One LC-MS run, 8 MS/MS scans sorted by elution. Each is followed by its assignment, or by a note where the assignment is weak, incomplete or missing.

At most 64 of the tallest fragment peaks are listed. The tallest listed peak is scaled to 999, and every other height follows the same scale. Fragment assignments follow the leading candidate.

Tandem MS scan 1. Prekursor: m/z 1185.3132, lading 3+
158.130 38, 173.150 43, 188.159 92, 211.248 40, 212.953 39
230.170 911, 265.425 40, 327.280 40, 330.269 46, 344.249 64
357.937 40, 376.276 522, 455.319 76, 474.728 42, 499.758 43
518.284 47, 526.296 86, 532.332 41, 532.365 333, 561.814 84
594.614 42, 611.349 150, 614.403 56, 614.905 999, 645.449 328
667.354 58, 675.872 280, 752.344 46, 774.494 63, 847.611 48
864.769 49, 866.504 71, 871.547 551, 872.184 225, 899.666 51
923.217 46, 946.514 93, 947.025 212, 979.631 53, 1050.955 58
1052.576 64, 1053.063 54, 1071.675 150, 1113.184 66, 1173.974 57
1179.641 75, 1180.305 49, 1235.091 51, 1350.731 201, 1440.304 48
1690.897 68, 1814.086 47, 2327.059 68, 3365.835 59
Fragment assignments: tag ion at 230.170; y1 at 376.276; int(K[TMT6plex]P) at 455.319; b7²⁺ at 526.296; y3 at 532.365; b8²⁺ at 561.814; b9²⁺ at 611.349; y7²⁺ at 614.905; y4 at 645.449; b10-NH3²⁺ at 667.354; b10²⁺ at 675.872; y5 at 774.494; b5 at 866.504; y6 at 871.547; y14²⁺ at 946.514; b10 at 1350.731
Suggested sequence: [TMT6plex]-RTLHEGQAVEVPDESSSSADK[TMT6plex]PELGVK[TMT6plex] isolated at M+1, confident
Modifications: a TMT 6/10/11-plex tag on the N-terminus, a TMT 6/10/11-plex tag on K21 and a TMT 6/10/11-plex tag on K27 | Molecular formula: C144[13C]12H257N38[15N]3O52 | Monoisotopic mass: 3551.9040 Da | Source protein: Cardiomyopathy-associated protein 5 (Cmya5, Q70KF4) | Protein's organism: Mus musculus | Order taken from the database: R1-E5, G6-Q7, V11-D13, E14-D20, G25-V26

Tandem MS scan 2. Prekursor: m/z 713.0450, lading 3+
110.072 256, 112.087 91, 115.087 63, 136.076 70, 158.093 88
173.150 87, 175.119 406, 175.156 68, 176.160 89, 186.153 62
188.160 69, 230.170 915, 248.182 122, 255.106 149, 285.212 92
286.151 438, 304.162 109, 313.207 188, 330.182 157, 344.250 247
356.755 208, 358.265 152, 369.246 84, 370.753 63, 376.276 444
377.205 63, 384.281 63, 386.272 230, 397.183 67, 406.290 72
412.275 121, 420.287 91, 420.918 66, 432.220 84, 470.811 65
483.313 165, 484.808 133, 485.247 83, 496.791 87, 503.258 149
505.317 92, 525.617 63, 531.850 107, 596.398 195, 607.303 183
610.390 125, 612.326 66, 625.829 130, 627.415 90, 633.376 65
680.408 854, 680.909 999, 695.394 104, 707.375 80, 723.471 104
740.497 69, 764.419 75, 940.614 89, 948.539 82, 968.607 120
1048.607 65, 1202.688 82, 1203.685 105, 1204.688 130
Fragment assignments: Imm-R-NH3 at 112.087; y1-NH3 at 158.093; y1 at 175.119; tag ion at 230.170; y2-H2O at 286.151; y2 at 304.162; y5²⁺ at 330.182; b4²⁺ at 370.753; b1 at 386.272; b5²⁺ at 420.287; y3 at 432.220; b6²⁺ at 484.808; y4-H2O at 485.247; y4 at 503.258; b3-NH3 at 610.390; b8²⁺ at 625.829; b3 at 627.415; prec-NH3³⁺ at 707.375; b4-NH3 at 723.471; b4 at 740.497; a6 at 940.614; b6 at 968.607
Suggested sequence: [TMT6plex]-RIQLVEEELDRAQER and an aluminium ion in place of three protons (+23.958 Da), position not fixed by the fragments, probable

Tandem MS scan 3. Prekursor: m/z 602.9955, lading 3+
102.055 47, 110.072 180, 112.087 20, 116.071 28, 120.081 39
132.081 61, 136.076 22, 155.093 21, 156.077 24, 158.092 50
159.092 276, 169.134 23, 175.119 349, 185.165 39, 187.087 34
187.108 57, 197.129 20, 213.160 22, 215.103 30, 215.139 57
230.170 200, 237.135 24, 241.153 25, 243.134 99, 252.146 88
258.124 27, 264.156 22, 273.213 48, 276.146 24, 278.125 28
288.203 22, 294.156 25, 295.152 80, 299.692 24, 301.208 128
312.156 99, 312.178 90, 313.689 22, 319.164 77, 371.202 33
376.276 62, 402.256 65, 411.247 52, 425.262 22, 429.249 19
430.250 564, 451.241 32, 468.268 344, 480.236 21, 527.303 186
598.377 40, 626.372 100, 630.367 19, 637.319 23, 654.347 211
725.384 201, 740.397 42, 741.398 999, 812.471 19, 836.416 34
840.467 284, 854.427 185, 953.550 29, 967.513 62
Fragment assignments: Imm-E at 102.055; Imm-H at 110.072; Imm-R-NH3 at 112.087; y1-NH3 at 158.092; Imm-W at 159.092; int(PV-CO) at 169.134; y1 at 175.119; int(VL-CO) at 185.165; int(VD-CO) at 187.108; int(PV) at 197.129; int(VL) at 213.160; int(VD) at 215.103; int(LE-CO) at 215.139; tag ion at 230.170; int(VH) at 237.135; int(LE) at 243.134; int(AW) at 258.124; a1 at 273.213; int(GVH) at 294.156; y2-NH3 at 295.152; b1 at 301.208; int(PVD) at 312.156; y2 at 312.178; y5-NH3²⁺ at 319.164; a2 at 402.256; y3 at 411.247; b2 at 430.250; y4-NH3 at 451.241; y4 at 468.268; int(WGVH) at 480.236; b3 at 527.303; a4 at 598.377; b4 at 626.372; y5-NH3 at 637.319; y5 at 654.347; y6 at 725.384; b5 at 741.398; a6 at 812.471; y7-H2O at 836.416; b6 at 840.467; y7 at 854.427; b7 at 953.550; y8 at 967.513
Suggested sequence: [TMT6plex]-AEPVDVLEAWGVHR, confident
Modifications: a TMT 6/10/11-plex tag on the N-terminus | Molecular formula: C79[13C]4H128N21[15N]O23 | Monoisotopic mass: 1805.9627 Da | Source protein: Collagen type V alpha 3 chain (Col5a3, Q9JLI2) | Protein's organism: Mus musculus | Specificity: one end was not made by the enzyme | Order taken from the database: none

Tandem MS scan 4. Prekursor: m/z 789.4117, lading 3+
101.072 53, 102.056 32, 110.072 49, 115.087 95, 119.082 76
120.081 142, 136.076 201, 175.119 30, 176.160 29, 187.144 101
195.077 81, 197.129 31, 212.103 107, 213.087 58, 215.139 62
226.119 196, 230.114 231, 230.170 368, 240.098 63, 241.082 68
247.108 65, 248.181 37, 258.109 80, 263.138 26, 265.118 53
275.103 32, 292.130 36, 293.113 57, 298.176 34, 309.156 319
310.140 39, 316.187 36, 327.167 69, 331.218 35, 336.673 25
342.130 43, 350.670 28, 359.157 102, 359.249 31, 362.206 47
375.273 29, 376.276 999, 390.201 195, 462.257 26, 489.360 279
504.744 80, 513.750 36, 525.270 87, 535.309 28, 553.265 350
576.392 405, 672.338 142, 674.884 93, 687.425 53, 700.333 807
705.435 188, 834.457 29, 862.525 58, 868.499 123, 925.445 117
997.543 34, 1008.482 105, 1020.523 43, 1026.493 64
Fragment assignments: Imm-Q at 101.072; Imm-E at 102.056; Imm-F at 120.081; Imm-Y at 136.076; int(TI-CO) at 187.144; int(TI-H2O) at 197.129; int(QT-H2O) at 212.103; int(TI) at 215.139; int(PQ) at 226.119; int(QT) at 230.114; tag ion at 230.170; int(QE-H2O) at 240.098; int(QE) at 258.109; int(EY-CO) at 265.118; int(EY-H2O) at 275.103; int(EY) at 293.113; int(TIT-H2O) at 298.176; int(PQT-H2O) at 309.156; int(TIT) at 316.187; int(PQT) at 327.167; int(TQE) at 359.157; y1-NH3 at 359.249; a1 at 362.206; y1 at 376.276; b1 at 390.201; y2 at 489.360; a2 at 525.270; b2 at 553.265; y3 at 576.392; a3 at 672.338; y4-H2O at 687.425; b3 at 700.333; y4 at 705.435; y5 at 868.499; b5 at 925.445; y6 at 997.543; b6-H2O at 1008.482; b6 at 1026.493
Suggested sequence: [TMT6plex]-C[Carbamidomethyl]YFPQTITQEYESIK[TMT6plex] isolated at M+1, confident
Modifications: a TMT 6/10/11-plex tag on the N-terminus, carbamidomethylation on C1 and a TMT 6/10/11-plex tag on K15 | Molecular formula: C102[13C]8H167N21[15N]2O32S | Monoisotopic mass: 2364.2077 Da | Source protein: Nebulin (Neb, A0A571BF58) | Protein's organism: Mus musculus | Order taken from the database: P4-Q5, I7-Q9

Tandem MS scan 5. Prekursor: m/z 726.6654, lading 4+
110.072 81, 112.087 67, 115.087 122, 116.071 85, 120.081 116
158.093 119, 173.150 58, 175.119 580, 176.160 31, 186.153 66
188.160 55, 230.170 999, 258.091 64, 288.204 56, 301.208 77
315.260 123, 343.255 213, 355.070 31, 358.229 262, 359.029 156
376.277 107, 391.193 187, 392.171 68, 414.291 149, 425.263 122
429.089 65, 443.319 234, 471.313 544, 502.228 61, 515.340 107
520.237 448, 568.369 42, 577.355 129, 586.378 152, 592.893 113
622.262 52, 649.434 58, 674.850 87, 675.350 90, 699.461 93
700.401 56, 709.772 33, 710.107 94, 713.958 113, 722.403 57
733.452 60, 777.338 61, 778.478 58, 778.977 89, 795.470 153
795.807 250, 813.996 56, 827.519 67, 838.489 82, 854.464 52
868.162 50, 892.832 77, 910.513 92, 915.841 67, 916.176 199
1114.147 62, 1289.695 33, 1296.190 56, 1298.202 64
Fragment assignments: Imm-R-NH3 at 112.087; y1-NH3 at 158.093; y1 at 175.119; tag ion at 230.170; a1 at 315.260; b1 at 343.255; y3 at 391.193; b2 at 414.291; y4-H2O at 502.228; b3 at 515.340; y4 at 520.237; b4-H2O at 568.369; b4 at 586.378; b7²⁺ at 592.893; b8²⁺ at 649.434; y10²⁺ at 674.850; y10²⁺ 13C at 675.350; b5 at 699.461; b13³⁺ at 709.772; b9²⁺ at 713.958; prec-NH3⁴⁺ at 722.403; b14³⁺ at 733.452; y7 at 777.338; b10²⁺ at 778.478; b10²⁺ 13C at 778.977; b16³⁺ at 795.470; b16³⁺ 13C at 795.807; b11²⁺ at 813.996; b6 at 827.519; b17³⁺ at 838.489; y19³⁺ at 854.464; b19³⁺ at 910.513
Suggested sequence: [TMT6plex]-LATALQK[TMT6plex]LEEAE[Methyl]K[TMT6plex]AADESER, probable
Modifications: a TMT 6/10/11-plex tag on the N-terminus, a TMT 6/10/11-plex tag on K7, methylation on E12 and a TMT 6/10/11-plex tag on K13 | Molecular formula: C117[13C]12H218N29[15N]3O42 | Monoisotopic mass: 2902.6220 Da | Order taken from the database: E12-K13, A15-D16, S18-E19

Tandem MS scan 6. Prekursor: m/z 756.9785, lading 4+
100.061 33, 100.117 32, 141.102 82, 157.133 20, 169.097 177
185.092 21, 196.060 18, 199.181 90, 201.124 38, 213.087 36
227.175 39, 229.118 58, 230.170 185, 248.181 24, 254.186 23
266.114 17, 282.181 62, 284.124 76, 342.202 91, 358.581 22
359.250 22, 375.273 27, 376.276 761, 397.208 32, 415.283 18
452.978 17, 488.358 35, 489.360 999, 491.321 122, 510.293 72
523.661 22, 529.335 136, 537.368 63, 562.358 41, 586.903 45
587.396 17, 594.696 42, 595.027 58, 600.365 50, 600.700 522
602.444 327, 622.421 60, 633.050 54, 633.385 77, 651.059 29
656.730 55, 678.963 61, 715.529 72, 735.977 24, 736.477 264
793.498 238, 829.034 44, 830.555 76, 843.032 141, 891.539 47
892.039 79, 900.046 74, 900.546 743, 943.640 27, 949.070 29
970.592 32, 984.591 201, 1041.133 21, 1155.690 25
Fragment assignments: int(PA-CO) at 141.102; int(PA) at 169.097; int(DP-CO) at 185.092; int(IL-CO) at 199.181; int(EV-CO) at 201.124; int(DP) at 213.087; int(IL) at 227.175; int(EV) at 229.118; tag ion at 230.170; int(PAI) at 282.181; int(DPA) at 284.124; int(ILD) at 342.202; b3³⁺ at 358.581; y1-NH3 at 359.250; y1 at 376.276; int(DPAI) at 397.208; b5³⁺ at 415.283; b6³⁺ at 452.978; y2 at 489.360; b7³⁺ at 491.321; int(PAILD) at 510.293; b8³⁺ at 529.335; b3²⁺ at 537.368; b9³⁺ at 562.358; b4²⁺ at 586.903; b10³⁺ at 600.700; y3 at 602.444; b5²⁺ at 622.421; b11³⁺ at 633.050; b11³⁺ 13C at 633.385; b12³⁺ at 656.730; b6²⁺ at 678.963; y4 at 715.529; b7²⁺ at 736.477; b8²⁺ at 793.498; y5 at 830.555; b9²⁺ at 843.032; b10-H2O²⁺ at 891.539; b10-NH3²⁺ at 892.039; b10²⁺ at 900.546; y6 at 943.640; b11²⁺ at 949.070; b12²⁺ at 984.591; b13²⁺ at 1041.133
Suggested sequence: [TMT6plex]-K[TMT6plex]K[TMT6plex]EVALDNVDPAILDLIIK[TMT6plex] isolated at M+1, confident
Modifications: a TMT 6/10/11-plex tag on the N-terminus, a TMT 6/10/11-plex tag on K1, a TMT 6/10/11-plex tag on K2 and a TMT 6/10/11-plex tag on K19 | Molecular formula: C128[13C]16H247N27[15N]4O37 | Monoisotopic mass: 3022.8817 Da | Source protein: Kelch-like protein 41 (Klhl41, A2AUC9) | Protein's organism: Mus musculus | Order taken from the database: K1-E3

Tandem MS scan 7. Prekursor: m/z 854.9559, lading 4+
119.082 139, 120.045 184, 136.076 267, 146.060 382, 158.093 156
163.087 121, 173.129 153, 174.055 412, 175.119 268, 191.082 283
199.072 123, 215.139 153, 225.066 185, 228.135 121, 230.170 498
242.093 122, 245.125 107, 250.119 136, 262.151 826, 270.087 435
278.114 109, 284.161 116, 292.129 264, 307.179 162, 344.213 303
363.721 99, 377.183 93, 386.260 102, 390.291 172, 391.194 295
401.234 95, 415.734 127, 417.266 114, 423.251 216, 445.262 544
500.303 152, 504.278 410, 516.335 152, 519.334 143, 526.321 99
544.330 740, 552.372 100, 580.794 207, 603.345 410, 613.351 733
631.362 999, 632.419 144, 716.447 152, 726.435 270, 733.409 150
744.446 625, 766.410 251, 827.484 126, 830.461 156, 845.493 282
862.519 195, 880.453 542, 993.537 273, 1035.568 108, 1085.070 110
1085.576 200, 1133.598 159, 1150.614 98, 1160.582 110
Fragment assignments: y1-NH3 at 158.093; y1 at 175.119; tag ion at 230.170; a4 at 516.335; b4-H2O at 526.321; b4 at 544.330; b5-H2O at 613.351; b5 at 631.362; a6 at 716.447; b6-H2O at 726.435; b6 at 744.446
Suggested sequence: [TMT6plex]-GISGSIGVVASIN[Deamidated]EQEGIATVRFPPVDC[Carbamidomethyl]RR isolated at M+2, possible or [TMT6plex]-GISGSIGVVASINEQ[Deamidated]EGIATVRFPPVDC[Carbamidomethyl]RR isolated at M+2, unlikely

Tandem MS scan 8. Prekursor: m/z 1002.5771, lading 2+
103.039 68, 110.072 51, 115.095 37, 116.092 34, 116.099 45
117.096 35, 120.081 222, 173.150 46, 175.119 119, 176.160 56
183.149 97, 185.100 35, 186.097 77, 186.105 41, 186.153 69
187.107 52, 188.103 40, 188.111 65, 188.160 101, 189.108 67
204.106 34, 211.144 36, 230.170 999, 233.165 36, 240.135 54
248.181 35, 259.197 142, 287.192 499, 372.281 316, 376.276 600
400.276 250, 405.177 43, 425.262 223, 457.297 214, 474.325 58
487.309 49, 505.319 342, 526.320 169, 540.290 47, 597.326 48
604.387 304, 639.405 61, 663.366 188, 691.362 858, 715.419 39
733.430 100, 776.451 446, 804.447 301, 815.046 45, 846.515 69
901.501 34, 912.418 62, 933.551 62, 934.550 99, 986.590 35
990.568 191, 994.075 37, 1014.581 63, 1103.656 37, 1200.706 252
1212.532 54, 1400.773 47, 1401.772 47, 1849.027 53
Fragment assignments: tag ion at 230.170; a1 at 259.197; b1 at 287.192; a2 at 372.281; y1 at 376.276; b2 at 400.276; b3 at 457.297; y2-H2O at 487.309; y2 at 505.319; y3 at 604.387; y4-H2O at 715.419; y4 at 733.430; y5 at 846.515; y6 at 933.551; b11 at 1400.773; b11 13C at 1401.772
Suggested sequence: [TMT6plex]-GIGW[Trp->Kynurenin]VPIDSLEVEK[TMT6plex], probable
Modifications: a TMT 6/10/11-plex tag on the N-terminus, oxidation to kynurenine on W4 and a TMT 6/10/11-plex tag on K14 | Molecular formula: C86[13C]8H152N18[15N]2O27 | Monoisotopic mass: 2003.1345 Da | Source protein: Nebulin (Neb, A0A571BF58) | Protein's organism: Mus musculus | Order taken from the database: W4-D8

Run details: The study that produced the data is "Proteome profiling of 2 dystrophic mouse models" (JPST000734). Sample from Mus musculus. Sample details: strain: C57BL/6 background; material: tibialis anterior muscle; health: mixed: healthy and Duchenne muscular dystrophy models; time: 16 weeks of age; multiplexed genotypes: wild type, mdx, mdx52 (3 mice each); fraction: IEF fraction 62. The digestion used trypsin. Tandem mass spectra were obtained on Q Exactive by means of HCD fragmentation.